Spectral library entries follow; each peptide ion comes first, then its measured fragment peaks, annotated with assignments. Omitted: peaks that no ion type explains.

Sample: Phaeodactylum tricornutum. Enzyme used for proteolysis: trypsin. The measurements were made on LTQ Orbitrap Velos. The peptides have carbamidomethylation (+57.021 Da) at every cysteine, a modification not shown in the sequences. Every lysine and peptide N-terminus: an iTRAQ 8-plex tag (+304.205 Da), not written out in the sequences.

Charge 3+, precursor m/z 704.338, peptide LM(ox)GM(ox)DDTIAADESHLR
-----
110.071 [3] "immonium H"
175.119 [13] "y1"
205.064 [4] "internal M(ox)G"
217.082 [3] "internal DT"
288.203 [5] "y2"
305.210 [6] "intact tag"
314.098 [4] "internal DDT-H2O"
332.110 [3] "internal DDT"
414.204 [5] "y7++"
418.294 [27] "b1"
425.262 [4] "y3"
435.118 [4] "internal GM(ox)DD"
449.722 [10] "y8++"
512.294 [15] "y4"
565.329 [20] "b2"
622.352 [10] "b3"
641.336 [23] "y5"
756.361 [31] "y6"
769.385 [7] "b4"
810.378 [3] "y7-NH3"
820.414 [4] "b5-CH4SO"
827.400 [54] "y7"
880.428 [3] "y8-H2O"
881.417 [4] "y8-NH3"
884.415 [4] "b5"
898.436 [100] "y8"
935.442 [6] "b6-CH4SO"
999.439 [11] "b6"
1011.520 [18] "y9"
1036.489 [10] "b7-CH4SO"
1082.476 [14] "b7-H2O"
1100.487 [29] "b7"
1112.567 [8] "y10"
1227.601 [3] "y11"
1342.624 [3] "y12"
-----
Probability: 0.99